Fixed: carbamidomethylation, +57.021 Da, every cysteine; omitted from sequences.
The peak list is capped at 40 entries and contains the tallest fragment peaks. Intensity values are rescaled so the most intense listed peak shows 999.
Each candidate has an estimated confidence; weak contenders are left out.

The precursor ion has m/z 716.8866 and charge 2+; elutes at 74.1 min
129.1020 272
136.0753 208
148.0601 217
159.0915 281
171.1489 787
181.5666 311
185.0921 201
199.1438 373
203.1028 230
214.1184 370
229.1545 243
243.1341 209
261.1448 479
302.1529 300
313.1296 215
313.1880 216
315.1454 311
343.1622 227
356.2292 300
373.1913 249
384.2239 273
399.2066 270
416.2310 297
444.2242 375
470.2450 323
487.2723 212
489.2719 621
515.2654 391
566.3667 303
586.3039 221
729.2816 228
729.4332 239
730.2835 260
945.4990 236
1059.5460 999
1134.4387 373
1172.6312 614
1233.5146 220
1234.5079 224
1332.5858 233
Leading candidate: KNLPIYSENIIE
ID confidence: secure, 99%
Calculated mass: 1431.7609 Da
Bond coverage: 7 of 11
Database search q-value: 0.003
Protein's organism: Homo sapiens
Cleavage: one end was not made by the enzyme
Order not fixed by the main ion series: K1-L3, P4-I5, S7-E8
Fragment matches:
b9 1059.5460
b10 1172.6312
y2 261.1448
b5 566.3667
b3 356.2292
b6 729.4332
b8 945.4990
y1 148.0601
y2-H2O 243.1341
imm(Y) 136.0753

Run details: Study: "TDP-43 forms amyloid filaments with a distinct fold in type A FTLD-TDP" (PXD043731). Organism(s): Homo sapiens. Enzymatic digestion was performed using chymotrypsin. Measured on Orbitrap Eclipse (HCD).